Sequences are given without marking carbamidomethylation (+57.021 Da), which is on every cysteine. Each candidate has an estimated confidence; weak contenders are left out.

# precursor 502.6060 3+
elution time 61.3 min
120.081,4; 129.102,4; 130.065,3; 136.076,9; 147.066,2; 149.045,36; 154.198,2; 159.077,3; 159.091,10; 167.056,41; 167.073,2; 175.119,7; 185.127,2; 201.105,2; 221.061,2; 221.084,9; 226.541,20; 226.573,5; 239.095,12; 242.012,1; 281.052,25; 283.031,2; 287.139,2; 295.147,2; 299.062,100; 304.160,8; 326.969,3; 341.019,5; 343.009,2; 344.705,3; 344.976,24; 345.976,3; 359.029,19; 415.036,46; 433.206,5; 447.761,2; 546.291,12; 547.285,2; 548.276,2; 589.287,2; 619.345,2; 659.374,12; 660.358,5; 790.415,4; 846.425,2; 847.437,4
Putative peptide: VKDLYPMLLEER
Reliability: fairly confident, 90%
Alternative assignments: -
Modified residues: none; Calculated mass: 1504.7960 Da; Precursor mass error: +0.1 ppm; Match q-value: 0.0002; Neutral mass: 1504.796 Da; Order not shown by the fragments: V1-Y5
Matched peaks: y_4 at 546.291; y_5 at 659.374; immonium Y at 136.076; y_2 at 304.160; y_1 at 175.119; y_3 at 433.206; y_6 at 790.415; b_7 at 847.437; b_5 at 619.345; y_2-NH3 at 287.139

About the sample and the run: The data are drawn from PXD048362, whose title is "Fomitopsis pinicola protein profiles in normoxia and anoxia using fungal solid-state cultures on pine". The origin of the sample is Fomitopsis pinicola. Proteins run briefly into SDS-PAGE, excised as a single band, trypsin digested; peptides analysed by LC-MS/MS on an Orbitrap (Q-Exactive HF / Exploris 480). Proteins were digested with trypsin. Acquisition instrument: Orbitrap Exploris 480.